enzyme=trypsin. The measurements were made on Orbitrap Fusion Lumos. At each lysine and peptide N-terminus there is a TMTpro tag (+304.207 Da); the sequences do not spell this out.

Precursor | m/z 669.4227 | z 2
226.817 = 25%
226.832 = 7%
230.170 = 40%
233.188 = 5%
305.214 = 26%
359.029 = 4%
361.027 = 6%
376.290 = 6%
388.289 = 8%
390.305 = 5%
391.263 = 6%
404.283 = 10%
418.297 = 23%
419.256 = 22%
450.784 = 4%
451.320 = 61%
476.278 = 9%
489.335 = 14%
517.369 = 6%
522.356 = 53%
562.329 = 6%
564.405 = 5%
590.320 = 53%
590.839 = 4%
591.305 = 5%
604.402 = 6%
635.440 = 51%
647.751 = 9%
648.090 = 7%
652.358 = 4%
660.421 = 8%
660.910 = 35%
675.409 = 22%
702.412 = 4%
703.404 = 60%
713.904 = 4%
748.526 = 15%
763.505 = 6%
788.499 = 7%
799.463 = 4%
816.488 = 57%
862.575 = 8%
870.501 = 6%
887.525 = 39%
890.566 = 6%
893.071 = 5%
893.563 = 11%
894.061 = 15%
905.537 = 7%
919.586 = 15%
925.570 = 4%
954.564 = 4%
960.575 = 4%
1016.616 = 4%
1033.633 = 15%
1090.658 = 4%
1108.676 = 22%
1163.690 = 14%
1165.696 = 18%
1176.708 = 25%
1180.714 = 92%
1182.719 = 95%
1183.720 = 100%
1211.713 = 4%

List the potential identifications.
  NGNILAK, 99%

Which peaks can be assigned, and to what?
305.214 [intact tag], 391.263 [a(1)], 419.256 [b(1)], 451.320 [y(1)], 476.278 [b(2)], 522.356 [y(2)], 562.329 [a(3)], 590.320 [b(3)], 635.440 [y(3)], 660.421 [precursor-H2O²⁺], 660.910 [precursor-NH3²⁺], 675.409 [a(4)], 703.404 [b(4)], 748.526 [y(4)], 788.499 [a(5)], 799.463 [b(5)-NH3], 816.488 [b(5)], 870.501 [b(6)-NH3], 887.525 [b(6)], 919.586 [y(6)]

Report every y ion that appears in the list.
y1, y2, y3, y4 and y6.

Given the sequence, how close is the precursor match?
Compared with the calculated m/z (669.4235), the error amounts to -1.1 ppm.

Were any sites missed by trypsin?
No, none.